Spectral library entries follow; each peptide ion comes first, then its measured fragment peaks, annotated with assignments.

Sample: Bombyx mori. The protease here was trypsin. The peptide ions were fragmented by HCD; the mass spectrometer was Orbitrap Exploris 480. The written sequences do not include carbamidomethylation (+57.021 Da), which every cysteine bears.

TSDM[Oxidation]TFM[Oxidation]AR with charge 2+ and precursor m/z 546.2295
116.071 / 29
120.081 / 5 [immonium F]
129.103 / 15
130.087 / 7
136.076 / 11
143.082 / 35
143.118 / 4
145.061 / 7
147.113 / 10
157.061 / 8
158.093 / 6 [y1-NH3]
161.093 / 100 [a2]
166.053 / 7
171.077 / 29 [b2-H2O]
175.072 / 7 [int SD-CO]
175.120 / 43 [y1]
181.061 / 4
182.045 / 20
187.145 / 4
189.088 / 48 [b2]
199.072 / 10
203.067 / 13 [int SD]
203.120 / 4
217.084 / 8
231.113 / 4
235.075 / 5 [int DM[Oxidation]-CO]
242.078 / 6
246.044 / 7
246.156 / 25 [y2]
249.091 / 4 [int M[Oxidation]T]
251.103 / 4
263.070 / 21 [int DM[Oxidation]]
268.094 / 10
286.104 / 36 [b3-H2O]
287.165 / 5
300.122 / 3
304.115 / 30 [b3]
312.154 / 13 [y5-H2O^2]
329.194 / 14 [y3-CH4SO]
332.092 / 5 [int SDM[Oxidation]-H2O]
346.105 / 4 [int DM[Oxidation]T-H2O]
350.103 / 7 [int SDM[Oxidation]]
353.672 / 7
360.089 / 4
362.677 / 10 [y6-CH4SO^2]
364.116 / 4 [int DM[Oxidation]T]
385.671 / 16 [y6-H2O^2]
388.191 / 4
393.193 / 29 [y3]
394.677 / 8 [y6^2]
402.176 / 4
402.674 / 6
411.186 / 12
420.191 / 15 [y7-CH4SO^2]
433.140 / 5 [b4-H2O]
443.185 / 8 [y7-H2O^2]
445.698 / 6
451.148 / 6 [b4]
452.194 / 4 [y7^2]
454.701 / 9
463.707 / 8
476.263 / 35 [y4-CH4SO]
483.212 / 5
486.701 / 7 [y8-H2O^2]
488.321 / 15
496.216 / 4
505.225 / 4
528.303 / 8
540.262 / 66 [y4]
559.301 / 19
560.298 / 5
563.281 / 4
577.311 / 65 [y5-CH4SO]
623.299 / 28 [y5-H2O]
641.310 / 95 [y5]
651.297 / 6
660.350 / 26
678.308 / 9
697.326 / 4
706.337 / 6
724.347 / 50 [y6-CH4SO]
748.374 / 9
757.367 / 3
758.359 / 4
770.334 / 5 [y6-H2O]
775.376 / 55
788.346 / 25 [y6]
791.392 / 4
821.365 / 8
822.356 / 5
839.374 / 75 [y7-CH4SO]
844.397 / 4
862.408 / 13
885.360 / 4 [y7-H2O]
903.372 / 29 [y7]
908.396 / 7
926.407 / 19 [y8-CH4SO]
936.392 / 6
990.401 / 8 [y8]
1018.447 / 17
Posterior probability: 99%

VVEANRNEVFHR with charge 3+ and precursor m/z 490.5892
150.059 / 6
153.066 / 2
157.135 / 1
166.054 / 42
169.098 / 5
170.082 / 1
171.077 / 6
171.150 / 14 [a2]
175.120 / 12 [y1]
185.093 / 5
187.108 / 100
189.088 / 4
198.059 / 4
199.145 / 3 [b2]
201.124 / 1
203.085 / 2
204.135 / 2
214.054 / 2
214.119 / 2
215.103 / 21
221.129 / 4
229.119 / 1
231.080 / 3
231.114 / 2
235.075 / 9
237.091 / 2
240.100 / 1
242.113 / 3
249.095 / 1
249.125 / 3
253.086 / 14
259.110 / 2
260.198 / 2
262.059 / 1
279.084 / 11
288.136 / 2
295.079 / 12
301.120 / 2
304.098 / 5
310.116 / 2
312.181 / 1 [y2]
318.114 / 2
322.108 / 3
322.187 / 3
325.150 / 2
333.110 / 2
340.117 / 3
342.114 / 6
346.145 / 6
362.126 / 5
363.123 / 2
364.104 / 2
382.111 / 3
387.136 / 1
405.145 / 2
406.148 / 3
423.147 / 3
426.120 / 8
433.124 / 2
449.155 / 2
451.132 / 4
459.246 / 2 [y3]
469.143 / 3
485.158 / 1
487.154 / 4
493.181 / 5
495.136 / 3
509.174 / 3
513.152 / 5
518.173 / 1
520.292 / 2
528.259 / 1
536.182 / 2
558.316 / 2 [y4]
564.168 / 2
570.190 / 2
571.796 / 8 [y9^2]
582.173 / 3
598.170 / 2
600.183 / 1
619.217 / 1
627.320 / 3
627.803 / 5 [y10-NH3^2]
634.192 / 2
636.318 / 30 [y10^2]
637.333 / 4
642.309 / 1
665.210 / 2
677.347 / 2
677.842 / 2
683.224 / 3
685.853 / 12 [y11^2]
701.233 / 4
706.307 / 1
720.298 / 1
765.230 / 1
796.390 / 1
813.390 / 1
851.387 / 1
1097.514 / 1
Posterior probability: 90%